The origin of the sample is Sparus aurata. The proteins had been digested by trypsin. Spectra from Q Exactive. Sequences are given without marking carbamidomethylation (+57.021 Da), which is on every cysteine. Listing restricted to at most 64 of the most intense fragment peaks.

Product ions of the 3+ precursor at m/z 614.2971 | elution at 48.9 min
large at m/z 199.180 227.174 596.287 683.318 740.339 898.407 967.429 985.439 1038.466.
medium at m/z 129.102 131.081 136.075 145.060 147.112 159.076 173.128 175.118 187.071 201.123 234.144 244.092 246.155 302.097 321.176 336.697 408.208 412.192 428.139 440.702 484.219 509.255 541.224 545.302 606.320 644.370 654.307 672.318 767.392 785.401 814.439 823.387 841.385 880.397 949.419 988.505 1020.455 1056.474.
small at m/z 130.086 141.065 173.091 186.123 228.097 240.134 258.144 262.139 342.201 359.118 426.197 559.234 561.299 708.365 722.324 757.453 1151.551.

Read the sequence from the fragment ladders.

The precursor m/z of 614.2971 at charge 3+ translates to a neutral mass of 1839.869 Da.

y ladder from the C-terminus, baseline water + proton = 19.018:
y1 147.112: +128.094 = K
y2 234.144: +87.032 = S
y3 321.176: +87.032 = S
y4 408.208: +87.032 = S
y5 509.255: +101.047 = T
y6 596.287: +87.032 = S
y7 683.318: +87.031 = S
y8 740.339: +57.021 = G
y9 841.385: +101.046 = T
y10 898.407: +57.022 = G
y11 985.439: +87.032 = S
y12 1056.474: +71.035 = A
Whole peptide (MH+) minus the last y ion: 784.40 = a gap that this step does not resolve

b ladder (N-terminus first), start = proton (1.007):
b2 227.174: +226.167 = maybe L/I + L/I
b3 342.201: +115.027 = D
b? 672.318: +330.117 = a gap that this step does not resolve
b? 785.401: +113.083 = L/I

Putting the steps together: {226.167}D{330.117}LASGTGSSTSSSK. This is not a full sequence. L = Leu or Ile.

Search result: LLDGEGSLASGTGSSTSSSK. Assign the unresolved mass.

The gap of 226.167 is LL, calculated 226.168.
The gap of 330.117 is GEGS, calculated 330.118.
Total: 1839.870 Da calculated, 1839.869 Da from the precursor.

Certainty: 99%
Peak assignments: 129.102 [y1-H2O]; 130.086 [y1-NH3]; 131.081 [int AS-CO]; 141.065 [int AS-H2O]; 145.060 [int GS]; 147.112 [y1]; 159.076 [int AS]; 173.128 [int SL-CO]; 187.071 [int GE]; 199.180 [a2]; 201.123 [int SL]; 227.174 [b2]; 234.144 [y2]; 240.134 [int GSL-H2O]; 244.092 [int GEG]; 258.144 [int GSL]; 302.097 [int DGE]; 321.176 [y3]; 342.201 [b3]; 359.118 [int DGEG]; 408.208 [y4]; 412.192 [y9-H2O 2+]; 440.702 [y10-H2O 2+]; 484.219 [y11-H2O 2+]; 509.255 [y5]; 596.287 [y6]; 654.307 [b7-H2O]; 672.318 [b7]; 683.318 [y7]; 722.324 [y8-H2O]; 740.339 [y8]; 767.392 [b8-H2O]; 785.401 [b8]; 841.385 [y9]; 880.397 [y10-H2O]; 898.407 [y10]; 967.429 [y11-H2O]; 985.439 [y11]; 1038.466 [y12-H2O]; 1056.474 [y12]; 1151.551 [y13-H2O]